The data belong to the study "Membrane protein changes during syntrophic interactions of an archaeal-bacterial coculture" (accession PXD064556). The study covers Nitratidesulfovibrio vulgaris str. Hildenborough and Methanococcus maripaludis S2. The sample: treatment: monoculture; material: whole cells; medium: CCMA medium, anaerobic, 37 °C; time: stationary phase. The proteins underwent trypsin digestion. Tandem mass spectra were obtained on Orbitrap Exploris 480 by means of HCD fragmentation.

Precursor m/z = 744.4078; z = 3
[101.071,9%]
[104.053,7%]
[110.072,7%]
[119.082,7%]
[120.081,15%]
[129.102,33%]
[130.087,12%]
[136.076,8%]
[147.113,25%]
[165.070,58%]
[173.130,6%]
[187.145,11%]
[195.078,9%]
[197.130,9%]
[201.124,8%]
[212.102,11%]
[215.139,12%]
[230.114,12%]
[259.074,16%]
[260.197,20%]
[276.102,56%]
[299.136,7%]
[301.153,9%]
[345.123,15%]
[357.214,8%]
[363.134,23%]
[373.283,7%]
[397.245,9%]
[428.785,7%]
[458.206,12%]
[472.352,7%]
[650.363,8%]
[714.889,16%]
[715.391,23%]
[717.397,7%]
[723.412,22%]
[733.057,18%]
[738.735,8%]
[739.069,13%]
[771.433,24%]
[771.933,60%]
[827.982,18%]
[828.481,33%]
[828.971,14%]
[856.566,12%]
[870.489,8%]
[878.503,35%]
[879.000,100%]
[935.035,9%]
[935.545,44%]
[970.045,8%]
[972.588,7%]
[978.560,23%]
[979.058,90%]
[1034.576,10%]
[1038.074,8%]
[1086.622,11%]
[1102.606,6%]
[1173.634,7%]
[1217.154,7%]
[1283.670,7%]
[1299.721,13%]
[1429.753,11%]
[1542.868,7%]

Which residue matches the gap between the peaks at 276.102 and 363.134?
The residue matching the gap of 87.032 is serine (S), residue mass 87.032.

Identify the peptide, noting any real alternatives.
M(+15.99)QSITILENVDDIRDVLLK - near certain

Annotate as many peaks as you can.
101.071 [imm Q]; 104.053 [imm M]; 129.102 [y1-H2O]; 130.087 [y1-NH3]; 147.113 [y1]; 187.145 [y3++]; 212.102 [b2-CH4SO]; 259.074 [b2-NH3]; 260.197 [y2]; 276.102 [b2]; 299.136 [b3-CH4SO]; 345.123 [b3-H2O]; 363.134 [b3]; 373.283 [y3]; 428.785 [y7++]; 458.206 [b4-H2O]; 472.352 [y4]; 650.363 [y11++]; 714.889 [y12++]; 715.391 [y12++ 13C]; 738.735 [parent-NH3+++]; 739.069 [parent-NH3+++ 13C]; 771.433 [y13++]; 827.982 [y14++]; 828.481 [y14++ 13C]; 856.566 [y7]; 878.503 [y15++]; 935.035 [y16++]; 970.045 [y17-NH3++]; 978.560 [y17++]; 1086.622 [y9]; 1299.721 [y11]

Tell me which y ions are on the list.
y1, y2, y3, y4, y7, y9, y11, y12, y13, y14, y15, y16 and y17.

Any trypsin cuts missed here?
1 (after R14).